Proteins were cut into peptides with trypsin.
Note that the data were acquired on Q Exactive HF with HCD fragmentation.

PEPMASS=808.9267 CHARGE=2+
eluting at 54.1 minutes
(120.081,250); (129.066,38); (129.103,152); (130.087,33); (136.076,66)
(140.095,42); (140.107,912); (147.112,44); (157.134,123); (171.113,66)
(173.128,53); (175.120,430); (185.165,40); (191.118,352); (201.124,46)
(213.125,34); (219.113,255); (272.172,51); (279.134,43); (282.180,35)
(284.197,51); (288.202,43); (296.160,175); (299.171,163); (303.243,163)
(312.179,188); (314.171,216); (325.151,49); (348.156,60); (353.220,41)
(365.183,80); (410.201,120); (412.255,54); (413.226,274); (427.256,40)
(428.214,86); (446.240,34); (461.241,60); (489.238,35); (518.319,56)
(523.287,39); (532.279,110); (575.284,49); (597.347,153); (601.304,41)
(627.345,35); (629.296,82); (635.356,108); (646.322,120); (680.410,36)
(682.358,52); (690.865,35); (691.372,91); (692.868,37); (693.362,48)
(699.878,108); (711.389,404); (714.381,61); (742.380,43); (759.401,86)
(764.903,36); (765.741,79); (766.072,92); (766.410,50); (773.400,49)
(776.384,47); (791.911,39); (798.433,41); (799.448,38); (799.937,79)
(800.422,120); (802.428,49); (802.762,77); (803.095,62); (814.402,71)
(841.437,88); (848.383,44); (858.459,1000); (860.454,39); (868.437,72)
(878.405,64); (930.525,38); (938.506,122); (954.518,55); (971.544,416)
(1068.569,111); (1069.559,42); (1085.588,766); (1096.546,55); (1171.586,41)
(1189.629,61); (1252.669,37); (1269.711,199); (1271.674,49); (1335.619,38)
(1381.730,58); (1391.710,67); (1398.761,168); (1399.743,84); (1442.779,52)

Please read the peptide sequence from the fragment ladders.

Precursor m/z = 808.9267, charge = 2+, neutral mass = 1615.839 Da.

From the C-terminus, the y series, with water plus one proton (19.018) as its origin:
y1 175.120: +156.102 = R
y2 312.179: +137.059 = H
y3 413.226: +101.047 = T
y(n) 597.347: +184.121 = a gap that fits A + L/I (order open)
y(n) 711.389: +114.042 = N
y(n) 858.459: +147.070 = F
y(n) 971.544: +113.085 = L/I
y(n) 1085.588: +114.044 = N
y(n) 1269.711: +184.123 = a gap that fits A + L/I (order open)
y(n) 1398.761: +129.050 = E
MH+ exceeds the last y ion by 218.09, corresponding to a gap that fits A + M(+15.99), or M + S (order open)

The b series is read from the N-terminus and starts from a proton (1.007):
b2 219.113: +218.106 = a gap that fits A + F (order open)
b3 348.156: +129.043 = E
b(n) 532.279: +184.123 = a gap that fits A + L/I (order open)
b(n) 646.322: +114.043 = N
b(n) 759.401: +113.079 = L/I

Sequence with mass gaps: <218.106>E<184.123>NLFN<184.121>THR. Any L could be I.

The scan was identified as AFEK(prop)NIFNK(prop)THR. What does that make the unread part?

AF accounts for the 218.106 gap (calc. 218.106).
K(prop) accounts for the 184.123 gap (calc. 184.121).
K(prop) accounts for the 184.121 gap (calc. 184.121).
Total: 1615.847 Da calculated, 1615.839 Da from the precursor.

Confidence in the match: very likely
Assigned peaks: 858.459 y6 | 1085.588 y8 | 175.120 y1 | 971.544 y7 | 711.389 y5 | 191.118 a2 | 413.226 y3 | 219.113 b2 | 120.081 Imm-F | 314.171 internal EK(prop) | 1269.711 y9 | 312.179 y2 | 296.160 internal EK(prop)-H2O | 1398.761 y10 | 299.171 internal K(prop)N | 597.347 y4 | 410.201 internal EK(prop)N-H2O | 646.322 b5 | 800.422 precursor-NH3²⁺ | 1068.569 y8-NH3 | 532.279 b4 | 635.356 y9²⁺ | 699.878 y10²⁺ | 691.372 y10-NH3²⁺ | 841.437 y6-NH3 | 759.401 b6 | 428.214 internal EK(prop)N | 629.296 b5-NH3 | 348.156 b3 | 461.241 internal FEK(prop) | 1381.730 y10-NH3 | 954.518 y7-NH3 | 412.255 internal K(prop)NI | 575.284 internal FEK(prop)N | 742.380 b6-NH3 | 1252.669 y9-NH3 | 764.903 y11-NH3²⁺ | 690.865 y10-H2O²⁺ | 446.240 internal FNK(prop)